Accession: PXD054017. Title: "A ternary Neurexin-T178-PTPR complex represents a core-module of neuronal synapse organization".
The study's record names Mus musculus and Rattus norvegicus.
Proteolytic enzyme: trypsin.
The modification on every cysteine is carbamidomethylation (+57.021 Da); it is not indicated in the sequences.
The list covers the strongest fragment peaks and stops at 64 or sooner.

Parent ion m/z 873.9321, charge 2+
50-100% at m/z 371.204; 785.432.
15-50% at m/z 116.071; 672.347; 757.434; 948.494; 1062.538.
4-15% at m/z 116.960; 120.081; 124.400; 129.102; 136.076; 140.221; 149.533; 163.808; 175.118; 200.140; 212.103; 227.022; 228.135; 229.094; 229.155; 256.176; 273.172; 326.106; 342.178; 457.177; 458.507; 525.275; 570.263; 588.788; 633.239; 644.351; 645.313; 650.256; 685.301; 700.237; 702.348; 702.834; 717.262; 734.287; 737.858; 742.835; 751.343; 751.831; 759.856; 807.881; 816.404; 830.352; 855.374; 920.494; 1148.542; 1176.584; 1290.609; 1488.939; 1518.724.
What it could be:
- RVDPGFIYNNNNNLP: 99%
Calculated mass: 1745.8485 Da | Mass error: +0.6 ppm | Intensity explained: 76% | Cleavage: one end was not made by the enzyme | Order taken from the database: R1-V2, P4-G5
Labelled peaks: 371.204 -> b3; 785.432 -> b7; 948.494 -> b8; 672.347 -> b6; 757.434 -> a7; 1062.538 -> b9; 116.071 -> y1; 229.094 -> int NN; 702.834 -> b12^2+; 136.076 -> imm Y; 256.176 -> b2; 759.856 -> b13^2+; 644.351 -> a6; 751.343 -> b13-NH3^2+; 816.404 -> b14^2+; 1290.609 -> b11; 342.178 -> int NNL; 807.881 -> b14-NH3^2+; 1176.584 -> b10; 920.494 -> a8; 229.155 -> y2; 120.081 -> imm F; 228.135 -> int NL; 525.275 -> b5; 1518.724 -> b13; 457.177 -> int NNNN; 588.788 -> b10^2+; 200.140 -> int NL-CO